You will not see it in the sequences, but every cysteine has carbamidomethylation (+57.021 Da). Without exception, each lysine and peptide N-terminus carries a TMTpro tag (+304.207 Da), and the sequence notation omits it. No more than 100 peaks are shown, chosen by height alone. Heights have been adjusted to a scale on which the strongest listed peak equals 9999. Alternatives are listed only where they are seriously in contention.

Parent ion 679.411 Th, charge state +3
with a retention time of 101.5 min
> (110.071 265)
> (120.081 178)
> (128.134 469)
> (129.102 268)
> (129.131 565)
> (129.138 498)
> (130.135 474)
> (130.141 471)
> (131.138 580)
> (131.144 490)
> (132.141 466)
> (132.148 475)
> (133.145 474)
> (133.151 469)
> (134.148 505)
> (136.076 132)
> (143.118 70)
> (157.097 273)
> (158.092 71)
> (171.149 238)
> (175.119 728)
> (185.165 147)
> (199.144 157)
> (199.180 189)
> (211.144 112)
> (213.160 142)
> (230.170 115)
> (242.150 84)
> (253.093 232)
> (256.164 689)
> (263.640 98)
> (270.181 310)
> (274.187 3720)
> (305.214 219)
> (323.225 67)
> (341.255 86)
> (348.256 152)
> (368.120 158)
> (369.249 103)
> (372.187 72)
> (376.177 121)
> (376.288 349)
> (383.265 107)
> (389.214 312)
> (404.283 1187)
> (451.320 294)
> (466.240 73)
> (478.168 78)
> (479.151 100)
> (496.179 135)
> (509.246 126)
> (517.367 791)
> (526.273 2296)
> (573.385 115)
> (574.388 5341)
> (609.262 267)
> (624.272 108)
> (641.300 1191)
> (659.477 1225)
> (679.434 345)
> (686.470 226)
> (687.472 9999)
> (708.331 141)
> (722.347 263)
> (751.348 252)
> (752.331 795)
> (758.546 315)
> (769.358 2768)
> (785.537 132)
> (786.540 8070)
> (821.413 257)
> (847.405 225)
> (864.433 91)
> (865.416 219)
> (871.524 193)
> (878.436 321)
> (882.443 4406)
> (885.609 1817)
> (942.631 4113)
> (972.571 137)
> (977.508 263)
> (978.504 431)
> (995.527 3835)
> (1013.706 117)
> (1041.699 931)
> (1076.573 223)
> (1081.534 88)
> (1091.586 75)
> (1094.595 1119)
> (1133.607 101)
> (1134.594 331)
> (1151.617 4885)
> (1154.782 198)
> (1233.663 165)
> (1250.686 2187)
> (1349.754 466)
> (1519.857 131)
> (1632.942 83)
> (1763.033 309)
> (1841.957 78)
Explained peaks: 110.07 -> immonium H, 128.13 -> tag reporter, 129.10 -> int. VG-CO, 129.13 -> tag reporter, 129.14 -> tag reporter, 130.14 -> tag reporter, 130.14 -> tag reporter, 131.14 -> tag reporter, 131.14 -> tag reporter, 132.14 -> tag reporter, 132.15 -> tag reporter, 133.15 -> tag reporter, 133.15 -> tag reporter, 134.15 -> tag reporter, 157.10 -> int. VG, 158.09 -> y1-NH3, 171.15 -> int. VV-CO, 175.12 -> y1, 185.17 -> int. IV-CO, 199.14 -> int. VV, 213.16 -> int. IV, 242.15 -> int. LQ, 253.09 -> int. DH, 256.16 -> int. VVG, 263.64 -> y4²⁺, 270.18 -> int. GIV, 274.19 -> y2, 305.21 -> tag ion, 368.12 -> int. DHD, 369.25 -> int. GIVV, 372.19 -> y3-NH3, 376.18 -> y6-H2O²⁺, 376.29 -> a1, 383.27 -> int. LGIV, 389.21 -> y3, 404.28 -> b1, 496.18 -> int. QDHD, 509.25 -> y4-NH3, 517.37 -> b2, 526.27 -> y4, 574.39 -> b3, 624.27 -> y5-NH3, 641.30 -> y5, 659.48 -> a4, 687.47 -> b4, 751.35 -> y6-H2O, 752.33 -> y6-NH3, 758.55 -> a5, 769.36 -> y6, 786.54 -> b5, 864.43 -> y7-H2O, 865.42 -> y7-NH3, 882.44 -> y7, 885.61 -> b6, 942.63 -> b7, 977.51 -> y8-H2O, 978.50 -> y8-NH3, 995.53 -> y8, 1013.71 -> a8, 1041.70 -> b8, 1094.60 -> y9, 1133.61 -> y10-H2O, 1134.59 -> y10-NH3, 1151.62 -> y10, 1154.78 -> b9, 1233.66 -> y11-NH3, 1250.69 -> y11, 1349.75 -> y12, 1519.86 -> y14, 1632.94 -> y15, 1763.03 -> b14
Call: VLGIVVGVLLQDHDVR, probability 0.99
Modified residues: only the fixed ones
Elemental formula: C86[13C]7H159N23[15N]2O25
Intensity explained: 94%
Source protein: CCR4-NOT transcription complex, subunit 1 (Cnot1, G3V7M0)
Residues: 1966-1981
Organism: Rattus norvegicus
Observed mass: 2035.211 Da
Residues the ladder does not order: none

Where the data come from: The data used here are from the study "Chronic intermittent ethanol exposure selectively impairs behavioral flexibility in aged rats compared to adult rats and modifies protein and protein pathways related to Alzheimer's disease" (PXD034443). Species: Rattus norvegicus. Conditions of this sample: material: hippocampus; time: aged (70 weeks old at start); tmt mix: ethanol gavage and water gavage rats; fraction: 4. Proteins were cut into peptides with trypsin. The spectra were recorded on Q Exactive HF.